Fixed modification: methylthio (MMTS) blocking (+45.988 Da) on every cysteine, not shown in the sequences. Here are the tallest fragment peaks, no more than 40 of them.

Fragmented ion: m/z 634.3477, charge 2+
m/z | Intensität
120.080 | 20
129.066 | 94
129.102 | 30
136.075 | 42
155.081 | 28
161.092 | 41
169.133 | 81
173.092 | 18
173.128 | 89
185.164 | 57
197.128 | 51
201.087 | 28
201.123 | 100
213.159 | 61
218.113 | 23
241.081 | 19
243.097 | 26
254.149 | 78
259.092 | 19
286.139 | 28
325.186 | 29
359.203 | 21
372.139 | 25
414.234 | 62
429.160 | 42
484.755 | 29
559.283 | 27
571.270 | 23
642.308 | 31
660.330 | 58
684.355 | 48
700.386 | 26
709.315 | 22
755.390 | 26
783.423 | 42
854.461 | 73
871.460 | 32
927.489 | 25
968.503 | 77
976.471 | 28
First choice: TVVPGNPLDDIK (strong)
Mass error: -0.9 ppm; Bond coverage: 3 of 11; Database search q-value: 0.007; Species: Marchantia polymorpha; Neutral mass: 1266.681 Da; Order not shown by the fragments: T1-V2, P4-N6, P7-K12
Fragment ions: 700.386 -> y(6) | 968.503 -> y(9) | 484.755 -> y(9)(2+) | 201.123 -> b(2) | 129.102 -> y(1)-18 | 173.128 -> a(2) | 254.149 -> internal-VPG | 325.186 -> internal-NPL

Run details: The sample was prepared from Marchantia polymorpha. The protease used was trypsin. MS/MS on Orbitrap Exploris 480, fragmentation by HCD.